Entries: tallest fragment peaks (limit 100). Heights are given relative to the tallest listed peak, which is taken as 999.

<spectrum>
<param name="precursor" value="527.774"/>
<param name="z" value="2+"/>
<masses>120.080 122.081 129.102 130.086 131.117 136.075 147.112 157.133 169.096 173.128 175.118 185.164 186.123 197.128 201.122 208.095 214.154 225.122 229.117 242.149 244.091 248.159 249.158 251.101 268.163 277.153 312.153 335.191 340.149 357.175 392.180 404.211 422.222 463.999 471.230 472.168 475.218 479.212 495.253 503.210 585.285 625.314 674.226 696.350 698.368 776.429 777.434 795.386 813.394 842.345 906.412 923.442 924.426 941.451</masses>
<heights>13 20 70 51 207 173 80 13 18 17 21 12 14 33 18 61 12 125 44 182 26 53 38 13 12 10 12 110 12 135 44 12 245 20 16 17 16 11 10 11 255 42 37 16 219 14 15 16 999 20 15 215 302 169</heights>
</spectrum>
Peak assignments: 147.112 = y1, 248.159 = y2, 335.191 = y3, 422.222 = y4, 585.285 = y5, 698.368 = y6, 813.394 = y7, 941.451 = y8, 471.230 = y8++, 242.149 = b2, 357.175 = b3, 129.102 = y1-H2O, 130.086 = y1-NH3, 404.211 = y4-H2O, 795.386 = y7-H2O, 923.442 = y8-H2O, 924.426 = y8-NH3, 225.122 = b2-NH3, 340.149 = b3-NH3, 214.154 = a2, 201.122 = int(DL-CO), 229.117 = int(DL), 244.091 = int(QD), 249.158 = int(LY-CO), 251.101 = int(YS), 277.153 = int(LY), 392.180 = int(DLY), 479.212 = int(DLYS), 136.075 = imm. Y
Top candidate: LQDLYSSTK
Match probability: 99%
Competing matches: none
Explained intensity: 84%
Backbone bonds with an ion: 8 of 8
Order not shown by the fragments: none

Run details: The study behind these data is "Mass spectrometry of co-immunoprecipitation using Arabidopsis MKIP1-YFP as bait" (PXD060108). Sample species: Arabidopsis thaliana. Conditions of this sample: strain: Col-0; extract: anti-YFP co-immunoprecipitate. The protein sample was treated with trypsin for digestion. The mass spectrometer was Q Exactive. Processing: isotope clusters collapsed and converted to charge 1; other peaks left as measured.